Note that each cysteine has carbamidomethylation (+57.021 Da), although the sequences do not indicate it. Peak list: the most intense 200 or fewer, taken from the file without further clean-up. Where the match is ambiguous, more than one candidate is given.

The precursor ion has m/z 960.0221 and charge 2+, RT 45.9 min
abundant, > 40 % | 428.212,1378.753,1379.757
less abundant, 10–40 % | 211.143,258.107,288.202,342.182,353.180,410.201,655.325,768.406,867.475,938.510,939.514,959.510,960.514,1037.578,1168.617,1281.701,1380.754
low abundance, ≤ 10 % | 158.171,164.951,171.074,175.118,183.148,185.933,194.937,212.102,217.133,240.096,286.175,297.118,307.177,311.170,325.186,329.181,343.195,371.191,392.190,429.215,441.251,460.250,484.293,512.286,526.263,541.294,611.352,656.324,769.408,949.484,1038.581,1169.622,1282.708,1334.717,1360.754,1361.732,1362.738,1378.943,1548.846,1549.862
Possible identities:
* (+42.01)-AGSLGLPLMVAVIGGQTHR | strong, 85%
* another sequence or form | very weak, 15%
Modified residues: acetylation on the N-terminus | Formula: C84H143N25O24S | Calculated mass: 1918.0459 Da | Mass error: -8.4 ppm | Matched intensity: 79% | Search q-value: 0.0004 | Source protein: Luciferase family protein (Fjoh_3319, A5FEN1) | Measured neutral mass: 1918.030 Da | Residues whose order the peaks leave open: A1-G2, Q16-H18
Annotation:
171.074: b2
175.118: y1
183.148: internal LP-CO
211.143: internal LP
240.096: b3-H2O
258.107: b3
342.182: internal PLM
343.195: a4
353.180: b4-H2O
371.191: b4
410.201: b5-H2O
428.212: b5
429.215: b5 iso1
441.251: internal PLMV
512.286: internal PLMVA
541.294: b6
611.352: internal PLMVAV
655.325: y6
656.324: y6 iso1
768.406: y7
769.408: y7 iso1
867.475: y8
938.510: y9
939.514: y9 iso1
1037.578: y10
1038.581: y10 iso1
1168.617: y11
1169.622: y11 iso1
1281.701: y12
1282.708: y12 iso1
1360.754: b15-H2O
1361.732: y13-NH3
1362.738: y13-NH3 iso1
1378.753: b15
1379.757: b15 iso1
1380.754: b15 iso2
1548.846: y15
1549.862: y15 iso1

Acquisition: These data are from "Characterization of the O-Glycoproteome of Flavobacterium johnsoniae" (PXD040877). Sample: Flavobacterium johnsoniae UW101. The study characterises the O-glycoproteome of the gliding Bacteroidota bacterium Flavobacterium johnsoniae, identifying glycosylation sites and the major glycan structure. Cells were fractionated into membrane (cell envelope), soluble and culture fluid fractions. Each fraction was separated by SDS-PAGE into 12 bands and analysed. Conditions of this sample: strain: UW101; material: soluble fraction; extract: SDS-PAGE gel bands, trypsin digest. Enzyme used for proteolysis: trypsin. Note that the instrument was Orbitrap Fusion Lumos.